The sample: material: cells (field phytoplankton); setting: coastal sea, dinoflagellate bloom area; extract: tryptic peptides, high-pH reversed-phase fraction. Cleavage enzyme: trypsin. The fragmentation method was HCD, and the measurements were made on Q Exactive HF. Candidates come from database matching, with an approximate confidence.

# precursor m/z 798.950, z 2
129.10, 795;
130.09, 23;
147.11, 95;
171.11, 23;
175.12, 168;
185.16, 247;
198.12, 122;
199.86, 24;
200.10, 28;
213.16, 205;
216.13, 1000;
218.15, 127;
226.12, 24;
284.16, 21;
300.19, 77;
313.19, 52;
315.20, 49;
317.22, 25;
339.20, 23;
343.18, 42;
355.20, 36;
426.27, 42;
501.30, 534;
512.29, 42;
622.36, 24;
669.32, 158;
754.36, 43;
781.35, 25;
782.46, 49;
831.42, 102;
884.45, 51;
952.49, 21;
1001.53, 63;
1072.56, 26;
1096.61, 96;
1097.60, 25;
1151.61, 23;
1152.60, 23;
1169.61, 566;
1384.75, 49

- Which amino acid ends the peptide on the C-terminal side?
  Lysine, symbol K.

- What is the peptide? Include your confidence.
  IVSKPAGITNDPSVAK [confident, 99%]

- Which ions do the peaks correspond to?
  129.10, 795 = y1-H2O;
130.09, 23 = y1-NH3;
147.11, 95 = y1;
171.11, 23 = int GI;
175.12, 168 = n/a;
185.16, 247 = a2;
198.12, 122 = int SK-H2O;
199.86, 24 = n/a;
200.10, 28 = n/a;
213.16, 205 = b2;
216.13, 1000 = int SK;
218.15, 127 = y2;
226.12, 24 = int PAG;
284.16, 21 = int PSV;
300.19, 77 = b3;
313.19, 52 = int SKP;
315.20, 49 = int VSK;
317.22, 25 = y3;
339.20, 23 = int PAGI;
343.18, 42 = n/a;
355.20, 36 = int PSVA;
426.27, 42 = n/a;
501.30, 534 = y5;
512.29, 42 = n/a;
622.36, 24 = n/a;
669.32, 158 = n/a;
754.36, 43 = n/a;
781.35, 25 = n/a;
782.46, 49 = n/a;
831.42, 102 = y8;
884.45, 51 = n/a;
952.49, 21 = n/a;
1001.53, 63 = y10;
1072.56, 26 = y11;
1096.61, 96 = b11;
1097.60, 25 = n/a;
1151.61, 23 = y12-H2O;
1152.60, 23 = y12-NH3;
1169.61, 566 = y12;
1384.75, 49 = y14

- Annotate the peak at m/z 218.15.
  The peak at m/z 218.15 belongs to y2, i.e. the last 2 residues (AK), charge 1+.

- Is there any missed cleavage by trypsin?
  Zero.

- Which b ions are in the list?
  b2, b3 and b11.

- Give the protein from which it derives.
  Opine dehydrogenase domain-containing protein (PCOR1329_LOCUS8289, A0ABN9Q5R4, Prorocentrum cordatum), residues 109 to 124; it is shared, with other genes numbering 1.